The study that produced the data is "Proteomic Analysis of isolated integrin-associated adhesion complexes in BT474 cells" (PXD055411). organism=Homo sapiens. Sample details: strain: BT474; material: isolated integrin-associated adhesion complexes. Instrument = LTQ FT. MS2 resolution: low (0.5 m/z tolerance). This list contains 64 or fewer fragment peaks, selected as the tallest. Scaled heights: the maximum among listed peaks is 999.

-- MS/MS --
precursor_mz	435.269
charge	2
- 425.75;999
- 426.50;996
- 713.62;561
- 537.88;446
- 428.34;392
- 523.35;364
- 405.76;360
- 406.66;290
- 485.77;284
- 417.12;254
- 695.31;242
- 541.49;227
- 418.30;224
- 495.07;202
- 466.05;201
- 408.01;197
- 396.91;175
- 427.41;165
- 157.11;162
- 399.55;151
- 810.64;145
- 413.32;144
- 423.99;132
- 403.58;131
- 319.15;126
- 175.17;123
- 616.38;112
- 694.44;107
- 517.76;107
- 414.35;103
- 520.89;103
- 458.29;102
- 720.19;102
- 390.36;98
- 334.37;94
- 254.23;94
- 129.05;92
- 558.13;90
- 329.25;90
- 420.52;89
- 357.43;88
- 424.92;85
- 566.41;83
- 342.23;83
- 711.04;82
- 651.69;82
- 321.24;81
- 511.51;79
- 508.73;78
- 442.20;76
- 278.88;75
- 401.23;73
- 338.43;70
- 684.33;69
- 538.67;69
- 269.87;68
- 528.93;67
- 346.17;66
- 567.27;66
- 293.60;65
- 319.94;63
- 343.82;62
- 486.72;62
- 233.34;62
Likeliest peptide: RPIKP[Oxidation]SR (low, 50%); RSPAGLLR (very low, 15%); RP[Oxidation]IKPSR (very low, 10%); another sequence or form (very low, 25%)
Measured neutral mass: 868.523 Da
Fragment assignments (top candidate): a1 (129.05), y1-18 (157.11), y1 (175.17), b2 (254.23), y6^2 (357.43), p-18^2 (426.50), b4 (495.07), y5 (616.38), b6 (695.31), y6 (713.62)